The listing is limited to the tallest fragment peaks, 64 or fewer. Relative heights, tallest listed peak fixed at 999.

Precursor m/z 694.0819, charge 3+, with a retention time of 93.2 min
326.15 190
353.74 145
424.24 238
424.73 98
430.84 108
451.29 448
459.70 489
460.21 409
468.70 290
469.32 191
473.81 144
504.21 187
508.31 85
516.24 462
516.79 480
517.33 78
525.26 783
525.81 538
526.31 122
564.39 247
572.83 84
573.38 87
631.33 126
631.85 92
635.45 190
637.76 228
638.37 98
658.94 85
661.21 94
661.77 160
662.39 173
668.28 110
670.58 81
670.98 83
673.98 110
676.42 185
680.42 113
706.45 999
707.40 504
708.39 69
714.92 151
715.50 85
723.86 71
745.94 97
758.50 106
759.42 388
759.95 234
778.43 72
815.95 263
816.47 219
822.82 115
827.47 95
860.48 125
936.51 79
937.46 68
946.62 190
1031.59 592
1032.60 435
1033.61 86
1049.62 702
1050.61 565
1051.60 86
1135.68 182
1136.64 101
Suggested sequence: (tmtpro)-AAFLASALPDLPTGK(tmtpro) (99%)
Theoretical neutral mass: 2079.2225 Da
Cleavages seen: 7 of 14
Order not fixed by the main ion series: A1-A5, S6-A7, P9-D10, P12-T13
Fragment assignments: 353.74: y4^2, 451.29: y1, 459.70: b7-18^2, 468.70: b7^2, 508.31: y2, 516.79: y7^2, 525.26: b8^2, 572.83: y8^2, 631.33: b10^2, 706.45: y4, 778.43: b5, 815.95: b14^2, 936.51: b7, 1031.59: y7, 1032.60: y7 M+1, 1049.62: b8, 1050.61: b8 M+1

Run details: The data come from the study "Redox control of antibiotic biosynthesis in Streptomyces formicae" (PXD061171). Taxon: Streptomyces formicae. Sample details: material: whole-cell biomass; medium: SFM agar; time: 5 days growth. The protease here was trypsin. Fragmentation: CID; instrument: Orbitrap Eclipse. MS2 resolution: low (0.5 m/z tolerance).